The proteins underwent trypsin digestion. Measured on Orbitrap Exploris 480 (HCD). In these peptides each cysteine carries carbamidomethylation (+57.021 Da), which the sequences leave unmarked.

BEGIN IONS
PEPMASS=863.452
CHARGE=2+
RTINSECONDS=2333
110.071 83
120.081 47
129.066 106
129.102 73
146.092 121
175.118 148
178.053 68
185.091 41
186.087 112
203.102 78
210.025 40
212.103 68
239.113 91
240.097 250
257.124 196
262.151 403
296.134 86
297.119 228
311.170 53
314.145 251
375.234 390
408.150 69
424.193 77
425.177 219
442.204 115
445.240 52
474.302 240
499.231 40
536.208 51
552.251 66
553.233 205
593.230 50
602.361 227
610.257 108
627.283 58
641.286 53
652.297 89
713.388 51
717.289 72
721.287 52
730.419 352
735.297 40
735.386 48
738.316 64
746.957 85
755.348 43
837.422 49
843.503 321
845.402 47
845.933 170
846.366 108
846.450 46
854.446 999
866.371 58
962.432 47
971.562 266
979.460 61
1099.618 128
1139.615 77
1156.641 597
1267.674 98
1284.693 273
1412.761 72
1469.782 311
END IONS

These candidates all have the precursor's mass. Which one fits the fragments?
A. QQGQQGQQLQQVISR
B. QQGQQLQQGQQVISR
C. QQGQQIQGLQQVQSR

Option: A; peptide: QQGQQGQQLQQVISR.

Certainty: 99%
Interpreted peaks: 175.118 [y1] | 186.087 [int. QG] | 239.113 [b2-H2O] | 240.097 [b2-NH3] | 257.124 [b2] | 262.151 [y2] | 296.134 [b3-H2O] | 297.119 [b3-NH3] | 314.145 [b3] | 375.234 [y3] | 424.193 [b4-H2O] | 425.177 [b4-NH3] | 442.204 [b4] | 474.302 [y4] | 552.251 [b5-H2O] | 553.233 [b5-NH3] | 602.361 [y5] | 610.257 [b6-NH3] | 627.283 [b6] | 713.388 [y6-NH3] | 730.419 [y6] | 735.386 [y13^2] | 738.316 [b7-NH3] | 755.348 [b7] | 843.503 [y7] | 854.446 [precursor-H2O^2] | 866.371 [b8-NH3] | 971.562 [y8] | 979.460 [b9-NH3] | 1099.618 [y9] | 1139.615 [y10-NH3] | 1156.641 [y10] | 1267.674 [y11-NH3] | 1284.693 [y11] | 1412.761 [y12] | 1469.782 [y13]